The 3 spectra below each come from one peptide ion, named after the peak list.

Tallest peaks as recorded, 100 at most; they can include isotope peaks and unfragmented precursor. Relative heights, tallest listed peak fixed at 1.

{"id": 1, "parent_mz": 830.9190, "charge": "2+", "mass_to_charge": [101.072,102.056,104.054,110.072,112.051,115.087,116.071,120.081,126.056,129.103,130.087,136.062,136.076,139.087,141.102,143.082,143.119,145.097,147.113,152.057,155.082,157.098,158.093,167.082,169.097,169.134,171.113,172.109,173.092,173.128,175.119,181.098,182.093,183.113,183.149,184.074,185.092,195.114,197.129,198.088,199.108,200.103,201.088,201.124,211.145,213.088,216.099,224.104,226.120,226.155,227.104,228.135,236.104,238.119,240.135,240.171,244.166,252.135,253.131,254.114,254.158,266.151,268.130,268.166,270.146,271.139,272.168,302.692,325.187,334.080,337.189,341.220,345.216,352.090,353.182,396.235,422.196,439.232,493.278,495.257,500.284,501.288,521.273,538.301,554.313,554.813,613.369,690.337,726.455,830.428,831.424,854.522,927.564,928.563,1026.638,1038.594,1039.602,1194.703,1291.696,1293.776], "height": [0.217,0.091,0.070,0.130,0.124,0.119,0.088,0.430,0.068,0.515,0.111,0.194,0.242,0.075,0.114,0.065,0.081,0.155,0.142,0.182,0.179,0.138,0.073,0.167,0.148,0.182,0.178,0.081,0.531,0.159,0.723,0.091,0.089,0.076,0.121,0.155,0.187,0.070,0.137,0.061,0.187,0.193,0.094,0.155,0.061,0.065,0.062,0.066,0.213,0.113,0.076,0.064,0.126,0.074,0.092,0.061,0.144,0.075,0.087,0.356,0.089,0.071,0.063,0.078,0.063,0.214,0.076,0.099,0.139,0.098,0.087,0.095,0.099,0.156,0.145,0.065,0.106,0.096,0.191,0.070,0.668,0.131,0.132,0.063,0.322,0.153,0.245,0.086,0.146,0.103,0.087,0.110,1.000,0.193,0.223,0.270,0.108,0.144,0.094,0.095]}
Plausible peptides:
#1 TAVPSS(+79.97)PSQLLPLDR, probable, 90%
#2 TAVPS(+79.97)SPSQLLPLDR, outside chance, 5%
Too few site-determining ions to place the modification firmly.
Ions assigned (top candidate): 175.119 is y(1), 500.284 is y(4), 613.369 is y(5), 726.455 is y(6), 854.522 is y(7), 1038.594 is y(9), 173.092 is b(2), 158.093 is y(1)-NH3, 554.313 is y(10)-H3PO4(2+), 1291.696 is y(12)-H3PO4, 155.082 is b(2)-H2O, 145.097 is a(2), 244.166 is a(3), 268.166 is internal AVP, 334.080 is internal PSS(+79.97)-H2O, 352.090 is internal PSS(+79.97), 101.072 is Imm-Q, 501.288 is y(4)+i, 554.813 is y(10)-H3PO4(2+)+i, 1039.602 is y(9)+i

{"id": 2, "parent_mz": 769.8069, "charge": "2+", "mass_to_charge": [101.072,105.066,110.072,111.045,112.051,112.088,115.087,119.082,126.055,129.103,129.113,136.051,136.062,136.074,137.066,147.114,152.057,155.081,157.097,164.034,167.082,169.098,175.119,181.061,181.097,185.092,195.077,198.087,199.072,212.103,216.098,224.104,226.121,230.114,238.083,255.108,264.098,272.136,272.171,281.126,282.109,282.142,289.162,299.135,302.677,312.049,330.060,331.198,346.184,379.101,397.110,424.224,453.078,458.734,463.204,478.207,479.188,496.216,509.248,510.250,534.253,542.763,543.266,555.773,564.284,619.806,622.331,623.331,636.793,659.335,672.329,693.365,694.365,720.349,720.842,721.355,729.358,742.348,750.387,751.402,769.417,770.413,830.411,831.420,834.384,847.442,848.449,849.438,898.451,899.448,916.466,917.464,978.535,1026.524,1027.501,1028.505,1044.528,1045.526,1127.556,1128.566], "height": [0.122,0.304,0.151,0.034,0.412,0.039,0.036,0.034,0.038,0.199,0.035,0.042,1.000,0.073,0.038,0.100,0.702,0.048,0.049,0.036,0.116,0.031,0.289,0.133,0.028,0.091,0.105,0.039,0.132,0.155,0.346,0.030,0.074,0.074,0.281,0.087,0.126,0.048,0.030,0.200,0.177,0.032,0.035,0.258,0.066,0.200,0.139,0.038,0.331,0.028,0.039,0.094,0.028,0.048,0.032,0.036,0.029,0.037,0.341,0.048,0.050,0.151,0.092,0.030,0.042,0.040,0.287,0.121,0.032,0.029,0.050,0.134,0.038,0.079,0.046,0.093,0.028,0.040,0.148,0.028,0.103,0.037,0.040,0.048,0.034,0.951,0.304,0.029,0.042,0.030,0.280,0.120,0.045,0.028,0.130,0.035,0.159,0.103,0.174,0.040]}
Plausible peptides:
#1 SQT(+79.97)QS(+79.97)PGALYGNR, probable, 90%
#2 S(+79.97)QTQS(+79.97)PGALYGNR, outside chance, 5%
Too few site-determining ions to place the modification firmly.
Ions assigned (top candidate): 175.119 is y(1), 289.162 is y(2), 346.184 is y(3), 509.248 is y(4), 622.331 is y(5), 693.365 is y(6), 750.387 is y(7), 847.442 is y(8), 424.224 is y(8)(2+), 216.098 is b(2), 397.110 is b(3), 272.136 is y(2)-NH3, 830.411 is y(8)-NH3, 916.466 is y(9)-H3PO4, 458.734 is y(9)-H3PO4(2+), 1044.528 is y(10)-H3PO4, 198.087 is b(2)-H2O, 199.072 is b(2)-NH3, 299.135 is b(3)-H3PO4, 379.101 is b(3)-H2O, 226.121 is internal PGA, 101.072 is Imm-Q, 112.088 is Imm-R-NH3, 129.113 is Imm-R, 136.074 is Imm-Y, 510.250 is y(4)+i, 623.331 is y(5)+i, 694.365 is y(6)+i, 751.402 is y(7)+i, 848.449 is y(8)+i, 917.464 is y(9)-H3PO4+i, 1045.526 is y(10)-H3PO4+i

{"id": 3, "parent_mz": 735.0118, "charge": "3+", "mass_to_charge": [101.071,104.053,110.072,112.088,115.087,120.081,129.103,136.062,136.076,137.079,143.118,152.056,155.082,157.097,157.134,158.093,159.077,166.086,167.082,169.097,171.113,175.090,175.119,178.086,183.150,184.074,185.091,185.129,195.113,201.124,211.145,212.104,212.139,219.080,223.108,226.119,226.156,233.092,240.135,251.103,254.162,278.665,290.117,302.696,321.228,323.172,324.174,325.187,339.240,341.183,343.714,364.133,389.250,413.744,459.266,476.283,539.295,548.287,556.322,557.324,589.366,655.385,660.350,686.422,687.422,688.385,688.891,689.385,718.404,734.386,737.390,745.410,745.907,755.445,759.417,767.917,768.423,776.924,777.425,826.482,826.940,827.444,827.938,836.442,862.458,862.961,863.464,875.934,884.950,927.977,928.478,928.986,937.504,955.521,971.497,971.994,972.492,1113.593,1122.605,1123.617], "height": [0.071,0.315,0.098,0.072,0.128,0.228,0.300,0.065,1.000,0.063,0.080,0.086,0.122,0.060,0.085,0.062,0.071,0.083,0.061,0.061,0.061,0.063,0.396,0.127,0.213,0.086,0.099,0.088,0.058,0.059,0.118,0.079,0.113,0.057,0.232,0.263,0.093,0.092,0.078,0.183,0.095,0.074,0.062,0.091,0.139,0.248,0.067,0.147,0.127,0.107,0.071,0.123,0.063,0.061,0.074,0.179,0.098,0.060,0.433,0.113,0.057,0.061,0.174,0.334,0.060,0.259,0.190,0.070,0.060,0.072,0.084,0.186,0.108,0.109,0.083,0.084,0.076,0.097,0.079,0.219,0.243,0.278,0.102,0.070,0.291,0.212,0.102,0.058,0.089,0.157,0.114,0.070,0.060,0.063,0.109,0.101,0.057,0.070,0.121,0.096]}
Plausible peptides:
#1 YSMAYNPRPVS(+79.97)MAVPGLNR, secure, 99%
Ions assigned: 175.119 is y(1), 459.266 is y(4), 556.322 is y(5), 278.665 is y(5)(2+), 655.385 is y(6), 737.390 is y(13)(2+), 875.934 is y(15)(2+), 251.103 is b(2), 158.093 is y(1)-NH3, 539.295 is y(5)-NH3, 1122.605 is y(11)-H3PO4, 688.385 is y(13)-H3PO4(2+), 745.410 is y(14)-H3PO4(2+), 826.940 is y(15)-H3PO4(2+), 862.458 is y(16)-H3PO4(2+), 927.977 is y(17)-H3PO4(2+), 971.497 is y(18)-H3PO4(2+), 233.092 is b(2)-H2O, 364.133 is b(3)-H2O, 223.108 is a(2), 290.117 is internal SMA, 325.187 is internal AVPG, 104.053 is Imm-M, 112.088 is Imm-R-NH3, 136.076 is Imm-Y, 137.079 is Imm-Y+i, 557.324 is y(5)+i, 688.891 is y(13)-H3PO4(2+)+i, 689.385 is y(13)-H3PO4(2+)+2i, 745.907 is y(14)-H3PO4(2+)+i, 827.444 is y(15)-H3PO4(2+)+i, 827.938 is y(15)-H3PO4(2+)+2i, 862.961 is y(16)-H3PO4(2+)+i, 863.464 is y(16)-H3PO4(2+)+2i, 928.478 is y(17)-H3PO4(2+)+i, 928.986 is y(17)-H3PO4(2+)+2i, 971.994 is y(18)-H3PO4(2+)+i, 972.492 is y(18)-H3PO4(2+)+2i, 1123.617 is y(11)-H3PO4+i

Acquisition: The sample was obtained from Neurospora crassa. Instrument: Q Exactive.